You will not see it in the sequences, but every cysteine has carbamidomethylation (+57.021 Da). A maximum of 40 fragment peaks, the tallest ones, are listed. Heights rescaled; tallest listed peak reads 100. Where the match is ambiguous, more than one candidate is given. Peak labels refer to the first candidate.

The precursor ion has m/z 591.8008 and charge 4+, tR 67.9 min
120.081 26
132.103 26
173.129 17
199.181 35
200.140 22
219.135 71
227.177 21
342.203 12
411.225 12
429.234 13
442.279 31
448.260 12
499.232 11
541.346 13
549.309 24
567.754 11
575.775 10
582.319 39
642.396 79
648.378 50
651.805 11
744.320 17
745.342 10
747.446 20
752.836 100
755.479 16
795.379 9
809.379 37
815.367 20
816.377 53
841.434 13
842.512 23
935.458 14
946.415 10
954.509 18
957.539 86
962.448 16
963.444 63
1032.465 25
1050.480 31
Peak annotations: y4 at 448.26; y5 +T at 549.31; y6 +V at 648.38; y7 +V at 747.45; b11^2 at 651.81; b13^2 +SD at 752.84; b14^2 +L at 809.38; y8-H2O at 842.51; y9-H2O at 957.54; b13-NH3^2 at 744.32; Imm-F at 120.08
Peptide: RTGTLQSHFCNSDLVVTGMIK
How sure: 90%
PTMs: only the fixed ones
Theoretical neutral mass: 2363.1726 Da
Explained intensity: 36%
Backbone bonds with an ion: 6 of 20
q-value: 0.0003
Measured neutral mass: 2363.174 Da
Residues the ladder does not order: R1-N11, S12-D13, G18-K21

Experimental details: The digesting enzyme was trypsin. Recorded with HCD fragmentation (instrument: Orbitrap Fusion Lumos).